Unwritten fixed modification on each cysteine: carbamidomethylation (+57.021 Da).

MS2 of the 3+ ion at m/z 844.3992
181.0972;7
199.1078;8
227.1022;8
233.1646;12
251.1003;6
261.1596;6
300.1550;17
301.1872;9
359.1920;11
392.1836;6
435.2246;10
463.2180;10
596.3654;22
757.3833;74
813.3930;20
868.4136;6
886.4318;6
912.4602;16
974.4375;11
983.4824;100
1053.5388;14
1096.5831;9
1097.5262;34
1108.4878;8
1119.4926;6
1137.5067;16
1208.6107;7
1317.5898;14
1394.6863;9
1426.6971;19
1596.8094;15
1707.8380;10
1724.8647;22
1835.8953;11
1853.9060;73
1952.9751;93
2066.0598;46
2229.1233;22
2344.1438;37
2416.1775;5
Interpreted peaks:
m/z 757.38: y6
m/z 886.43: y7 +E
m/z 983.48: y8 +P
m/z 1097.53: y9 +N
m/z 1394.69: y12 +PTV
m/z 2416.18: y20
m/z 974.44: b8
m/z 1137.51: b9 +Y
m/z 868.41: y7-H2O
m/z 227.10: b2-NH3
m/z 1119.49: b9-H2O
m/z 1317.59: b11-H2O
m/z 392.18: int(IDY)
m/z 463.22: int(FSID)
Possible identities:
1. DKHMFSIDYPTVNPEPEENLR [fairly high]
Elemental formula: C111H167N29O37S; Monoisotopic mass: 2530.1798 Da; Error: -1.6 ppm; Species: Nematostella vectensis; Observed mass: 2530.176 Da; Stretches of unproven order: K2-D8, P10-V12, P16-R21

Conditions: The biological material was derived from Nematostella vectensis. Protease used: trypsin. Acquired on Q Exactive. Fragment peaks have been charge-reduced to 1+ wherever their charge could be determined.